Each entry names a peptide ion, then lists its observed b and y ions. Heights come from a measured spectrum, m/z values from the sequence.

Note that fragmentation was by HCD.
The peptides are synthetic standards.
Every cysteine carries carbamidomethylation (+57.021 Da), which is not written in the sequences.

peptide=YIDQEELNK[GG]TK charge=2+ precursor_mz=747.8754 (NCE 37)
147.113	17 = y1
248.160	29 = y2
277.155	46 = b2
392.182	33 = b3
490.298	79 = y3
604.341	100 = y4
649.283	5 = b5
717.425	72 = y5
846.468	63 = y6
975.511	56 = y7
1103.569	15 = y8
1218.596	67 = y9
1331.680	7 = y10

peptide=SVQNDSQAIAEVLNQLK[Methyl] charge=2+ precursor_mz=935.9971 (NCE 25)
161.128	6 = y1
187.108	7 = b2
274.213	5 = y2
315.166	13 = b3
402.271	5 = y3
429.209	5 = b4
516.314	19 = y4
544.236	14 = b5
629.398	23 = y5
631.268	7 = b6
728.466	21 = y6
759.327	8 = b7
778.918	3 = y14++
830.364	20 = b8
842.947	37 = y15++
857.509	31 = y7
892.481	1 = y16++
928.546	100 = y8
943.448	15 = b9
1014.485	7 = b10
1041.630	52 = y9
1112.667	49 = y10
1143.528	4 = b11
1240.726	18 = y11
1242.596	4 = b12
1327.758	23 = y12
1355.680	2 = b13
1442.785	12 = y13
1556.828	18 = y14
1684.886	1 = y15
1710.866	1 = b16

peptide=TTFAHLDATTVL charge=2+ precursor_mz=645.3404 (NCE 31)
132.102	54 = y1
203.103	41 = b2
231.170	98 = y2
429.211	17 = b8++
479.735	19 = b9++
558.267	32 = b5
671.351	38 = b6
786.378	43 = b7
857.415	100 = b8
958.463	54 = b9
1059.510	70 = b10
1158.579	13 = b11

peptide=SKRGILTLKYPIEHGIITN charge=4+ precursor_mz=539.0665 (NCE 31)
133.061	41 = y1
234.108	10 = y2
328.216	2 = b6++
378.740	3 = b7++
387.577	1 = b10+++
419.927	1 = b11+++
435.282	6 = b8++
499.329	14 = b9++
542.341	1 = b5
546.323	13 = b14+++
565.330	100 = b15+++
580.861	18 = b10++
603.024	45 = b16+++
640.719	11 = b17+++
655.425	2 = b6
674.402	2 = b18+++
750.451	4 = b13++
818.980	2 = b14++
847.491	4 = b15++
869.557	3 = b8
904.033	5 = b16++
960.575	1 = b17++
997.652	1 = b9

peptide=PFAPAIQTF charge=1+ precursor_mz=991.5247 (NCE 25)
166.086	2 = y1
245.128	5 = b2
316.166	26 = b3
395.193	10 = y3
413.218	6 = b4
484.255	44 = b5
508.277	4 = y4
597.340	64 = b6
676.366	100 = y6
725.398	31 = b7
747.404	21 = y7
826.446	14 = b8

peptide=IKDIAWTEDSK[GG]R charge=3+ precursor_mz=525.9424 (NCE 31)
175.119	20 = y1
242.186	10 = b2
310.162	4 = y4++
357.213	13 = b3
364.211	7 = b6++
417.257	7 = y2
425.207	21 = y6++
470.297	5 = b4
504.289	30 = y3
518.246	13 = y7++
541.334	22 = b5
553.765	7 = y8++
619.316	100 = y4
667.820	8 = y10++
727.414	27 = b6
731.868	39 = y11++
748.358	99 = y5
828.461	12 = b7
849.406	85 = y6
1035.485	11 = y7
1106.522	7 = y8

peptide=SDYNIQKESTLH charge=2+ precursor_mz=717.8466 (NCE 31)
156.077	100 = y1
203.066	5 = b2
269.161	10 = y2
366.130	9 = b3
370.208	4 = y3
457.241	9 = y4
478.264	3 = y8++
480.173	22 = b4
535.285	9 = y9++
586.283	13 = y5
593.257	13 = b5
616.817	21 = y10++
674.331	3 = y11++
714.378	12 = y6
721.315	4 = b6
842.437	20 = y7
955.521	11 = y8
978.453	4 = b8
1069.564	7 = y9
1232.627	2 = y10
1279.616	9 = b11

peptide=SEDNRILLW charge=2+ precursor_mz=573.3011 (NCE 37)
205.097	91 = y1
217.082	15 = b2
301.630	9 = b5++
318.181	28 = y2
332.109	2 = b3
358.172	3 = b6++
602.253	63 = b5
700.450	3 = y5
715.337	52 = b6
814.493	19 = y6
828.421	100 = b7
929.520	40 = y7
941.505	50 = b8
1058.563	1 = y8

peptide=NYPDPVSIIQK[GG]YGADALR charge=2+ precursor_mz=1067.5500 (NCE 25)
175.119	3 = y1
278.114	10 = b2
359.240	5 = y3
375.166	3 = b3
474.267	3 = y4
490.193	3 = b4
545.304	3 = y5
602.326	9 = y6
686.314	5 = b6
765.389	11 = y7
773.346	2 = b7
822.957	26 = y14++
886.430	4 = b8
928.997	100 = y16++
999.515	3 = b9
1007.527	8 = y8
1010.529	13 = y17++
1127.573	3 = b10
1135.585	11 = y9
1248.670	16 = y10
1361.754	5 = y11
1369.711	4 = b11
1448.786	13 = y12
1644.907	6 = y14
1856.986	2 = y16